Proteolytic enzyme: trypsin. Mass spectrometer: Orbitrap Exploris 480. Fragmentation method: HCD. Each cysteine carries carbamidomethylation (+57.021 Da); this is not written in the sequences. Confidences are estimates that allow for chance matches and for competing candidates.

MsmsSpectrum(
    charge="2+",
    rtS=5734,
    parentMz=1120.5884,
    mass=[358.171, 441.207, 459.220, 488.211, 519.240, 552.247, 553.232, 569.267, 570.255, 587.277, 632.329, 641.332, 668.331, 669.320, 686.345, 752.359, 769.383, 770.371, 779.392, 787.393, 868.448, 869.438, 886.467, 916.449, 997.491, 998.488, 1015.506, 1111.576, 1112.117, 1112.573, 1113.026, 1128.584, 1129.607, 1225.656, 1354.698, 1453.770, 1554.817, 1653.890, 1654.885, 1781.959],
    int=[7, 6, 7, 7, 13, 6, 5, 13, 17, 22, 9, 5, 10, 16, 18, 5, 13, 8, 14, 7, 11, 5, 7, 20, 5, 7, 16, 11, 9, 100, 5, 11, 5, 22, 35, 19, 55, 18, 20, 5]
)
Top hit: VSGNTQVTVEIPVHFINEEK (90%)
Modified residues: none
Formula: C99H158N26O33
Measured neutral mass: 2239.162 Da
Peak annotations: b4 = 358.171, b5-H2O = 441.207, b5 = 459.220, y4 = 519.240, b6-H2O = 569.267, b6-NH3 = 570.255, b6 = 587.277, y5 = 632.329, b7-H2O = 668.331, b7-NH3 = 669.320, b7 = 686.345, b8-H2O = 769.383, b8-NH3 = 770.371, y6 = 779.392, b8 = 787.393, b9-H2O = 868.448, b9-NH3 = 869.438, b9 = 886.467, y7 = 916.449, b10-H2O = 997.491, b10-NH3 = 998.488, b10 = 1015.506, parent-H2O 2+ = 1111.576, y9 = 1112.573, b11 = 1128.584, y11 = 1354.698, y12 = 1453.770, y13 = 1554.817, y14 = 1653.890, y14 isotope = 1654.885, y15 = 1781.959